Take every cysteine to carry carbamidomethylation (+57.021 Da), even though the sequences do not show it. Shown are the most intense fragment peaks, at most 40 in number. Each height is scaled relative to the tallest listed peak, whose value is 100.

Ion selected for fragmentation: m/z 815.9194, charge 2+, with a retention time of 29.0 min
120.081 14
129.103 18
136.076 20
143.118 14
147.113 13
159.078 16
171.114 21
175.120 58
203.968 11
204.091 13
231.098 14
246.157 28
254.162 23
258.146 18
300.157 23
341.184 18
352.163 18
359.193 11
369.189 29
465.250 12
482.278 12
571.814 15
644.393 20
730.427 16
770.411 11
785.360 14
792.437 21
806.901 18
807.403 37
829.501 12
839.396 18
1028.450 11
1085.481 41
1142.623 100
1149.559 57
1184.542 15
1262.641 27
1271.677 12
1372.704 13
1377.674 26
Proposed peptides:
1. PRDIPVNPMCIYR (probable, 85%)
2. something else (outside chance, 15%)
Modified residues: only the fixed ones; Elemental formula: C71H115N21O19S2; Theoretical neutral mass: 1629.8120 Da; Mass error: +7.5 ppm; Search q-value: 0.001
What each peak is: {"Imm-Y": 136.08, "y1": 175.12, "b2": 254.16, "b3-NH3": 352.16, "b3": 369.19, "b4-NH3": 465.25, "b4": 482.28, "b7": 792.44, "precursor-NH3^2": 807.40, "y6": 839.40, "y9": 1149.56, "y10": 1262.64, "y11": 1377.67}

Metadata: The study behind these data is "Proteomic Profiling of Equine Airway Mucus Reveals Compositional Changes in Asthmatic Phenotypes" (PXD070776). This one is from Equus caballus. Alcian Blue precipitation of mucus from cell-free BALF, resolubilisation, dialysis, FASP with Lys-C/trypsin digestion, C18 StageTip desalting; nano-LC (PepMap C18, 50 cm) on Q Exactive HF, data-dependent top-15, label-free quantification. The sample: material: airway mucus from bronchoalveolar lavage fluid; extract: Alcian Blue precipitated mucus pellet, FASP tryptic digest. Protein digestion was performed with trypsin. Instrument used: Q Exactive HF. Fragmentation used: HCD.